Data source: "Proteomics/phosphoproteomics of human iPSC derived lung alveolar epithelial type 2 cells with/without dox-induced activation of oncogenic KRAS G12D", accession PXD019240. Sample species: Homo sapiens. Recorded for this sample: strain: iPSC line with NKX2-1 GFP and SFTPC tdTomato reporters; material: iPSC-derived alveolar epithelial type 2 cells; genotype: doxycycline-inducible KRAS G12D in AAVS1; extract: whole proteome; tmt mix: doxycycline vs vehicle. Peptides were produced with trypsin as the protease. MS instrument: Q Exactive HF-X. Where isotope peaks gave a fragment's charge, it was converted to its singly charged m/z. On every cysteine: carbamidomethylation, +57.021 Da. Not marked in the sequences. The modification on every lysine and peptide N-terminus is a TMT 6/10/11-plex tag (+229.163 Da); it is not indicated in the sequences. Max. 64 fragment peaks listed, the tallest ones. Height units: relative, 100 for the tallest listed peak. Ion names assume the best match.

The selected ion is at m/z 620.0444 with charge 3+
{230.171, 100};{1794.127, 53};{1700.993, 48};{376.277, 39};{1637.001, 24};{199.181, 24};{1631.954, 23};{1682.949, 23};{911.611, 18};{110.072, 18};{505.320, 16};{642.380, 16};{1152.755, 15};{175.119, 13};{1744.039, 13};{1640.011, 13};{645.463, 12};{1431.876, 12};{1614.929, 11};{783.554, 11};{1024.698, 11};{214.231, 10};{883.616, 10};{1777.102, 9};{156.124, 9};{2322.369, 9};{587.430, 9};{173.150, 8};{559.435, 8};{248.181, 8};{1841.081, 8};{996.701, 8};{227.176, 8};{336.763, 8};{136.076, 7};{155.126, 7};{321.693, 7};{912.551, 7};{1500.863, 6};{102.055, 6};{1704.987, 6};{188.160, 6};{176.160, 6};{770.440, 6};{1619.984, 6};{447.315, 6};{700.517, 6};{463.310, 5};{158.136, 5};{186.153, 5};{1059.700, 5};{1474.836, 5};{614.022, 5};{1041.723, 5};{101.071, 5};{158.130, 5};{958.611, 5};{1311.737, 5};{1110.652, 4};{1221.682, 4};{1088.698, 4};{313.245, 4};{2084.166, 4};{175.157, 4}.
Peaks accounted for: 376.277 (y1), 505.320 (y2), 642.380 (y3), 321.693 (y3^2), 770.440 (y4), 587.430 (b1), 700.517 (b2), 1088.698 (b5), 783.554 (b3-CH4SO), 911.611 (b4-CH4SO), 1024.698 (b5-CH4SO), 1152.755 (b6-CH4SO), 559.435 (a1), 101.071 (Imm-Q), 102.055 (Imm-E), 110.072 (Imm-H), 230.171 (intact tag)
Peptide: KLM(ox)QLQHEK
Match probability: 99%
Competing matches: n/a
Mods: oxidation on M3
Chemical formula: C74[13C]12H147N18[15N]3O21S
Monoisotopic mass: 1857.1115 Da
Error: -0.1 ppm
Matched intensity: 37%
Backbone bonds with an ion: 6 of 8
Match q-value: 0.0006
Protein's organism: Homo sapiens
Order not shown by the fragments: M3-L5